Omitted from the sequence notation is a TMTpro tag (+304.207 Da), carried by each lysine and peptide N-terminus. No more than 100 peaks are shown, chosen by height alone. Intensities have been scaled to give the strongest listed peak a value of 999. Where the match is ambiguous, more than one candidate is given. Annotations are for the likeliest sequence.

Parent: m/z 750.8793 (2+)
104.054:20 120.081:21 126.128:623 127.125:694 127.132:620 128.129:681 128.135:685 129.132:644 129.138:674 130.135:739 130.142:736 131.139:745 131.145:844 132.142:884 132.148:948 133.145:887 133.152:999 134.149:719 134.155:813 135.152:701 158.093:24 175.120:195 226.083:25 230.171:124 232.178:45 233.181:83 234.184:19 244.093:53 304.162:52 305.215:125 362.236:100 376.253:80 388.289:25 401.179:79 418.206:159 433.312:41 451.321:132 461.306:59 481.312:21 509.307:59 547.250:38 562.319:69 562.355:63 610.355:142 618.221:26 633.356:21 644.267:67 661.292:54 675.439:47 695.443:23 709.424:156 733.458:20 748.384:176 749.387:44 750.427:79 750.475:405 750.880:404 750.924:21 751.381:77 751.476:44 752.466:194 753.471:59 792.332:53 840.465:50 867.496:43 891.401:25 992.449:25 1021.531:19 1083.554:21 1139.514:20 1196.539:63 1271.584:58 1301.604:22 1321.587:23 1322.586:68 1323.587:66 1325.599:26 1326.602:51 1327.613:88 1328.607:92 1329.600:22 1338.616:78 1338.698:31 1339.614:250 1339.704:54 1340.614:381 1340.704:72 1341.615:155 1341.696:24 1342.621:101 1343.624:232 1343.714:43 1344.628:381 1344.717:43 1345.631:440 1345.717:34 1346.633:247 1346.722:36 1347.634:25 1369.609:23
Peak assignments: 104.05 -> immonium M; 120.08 -> immonium F; 126.13 -> tag reporter; 127.13 -> tag reporter; 127.13 -> tag reporter; 128.13 -> tag reporter; 128.14 -> tag reporter; 129.13 -> tag reporter; 129.14 -> tag reporter; 130.14 -> tag reporter; 130.14 -> tag reporter; 131.14 -> tag reporter; 131.15 -> tag reporter; 132.14 -> tag reporter; 132.15 -> tag reporter; 133.15 -> tag reporter; 133.15 -> tag reporter; 134.15 -> tag reporter; 134.16 -> tag reporter; 135.15 -> tag reporter; 158.09 -> y1-NH3; 175.12 -> y1; 304.16 -> y2; 305.22 -> intact tag; 362.24 -> b1; 401.18 -> y3-NH3; 418.21 -> y3; 481.31 -> a2; 509.31 -> b2; 547.25 -> y4; 610.36 -> b3; 644.27 -> y5-NH3; 661.29 -> y5; 709.42 -> b4; 750.88 -> parent++; 751.38 -> parent++ 13C; 792.33 -> y6; 840.47 -> b5; 891.40 -> y7; 992.45 -> y8; 1083.55 -> b7; 1139.51 -> y9
Call: GFTVMNENER, 99%
PTMs: only the fixed ones
Molecular formula: C57[13C]7H102N16[15N]2O21S
Intensity explained: 75%
Backbone bonds with an ion: 9 of 9
Protein match: Choline-phosphate cytidylyltransferase A (Pcyt1a, P49586)
Organism: Mus musculus
Observed mass: 1499.744 Da
Residues the ladder does not order: none
Likely co-fragmented peptide: AGEADGPFK, 2+, precursor 750.42. Ions: 451.32 -> y1; 562.32 -> b3; 633.36 -> b4; 695.44 -> y3; 748.38 -> b5; 752.47 -> y4; 867.50 -> y5

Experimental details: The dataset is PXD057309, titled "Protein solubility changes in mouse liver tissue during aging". Sampled organism(s): Mus musculus. Sample conditions: run type: fraction series; material: liver; fraction: 31. Protease used: trypsin. Tandem mass spectra were obtained on Orbitrap Exploris 480 by means of HCD fragmentation.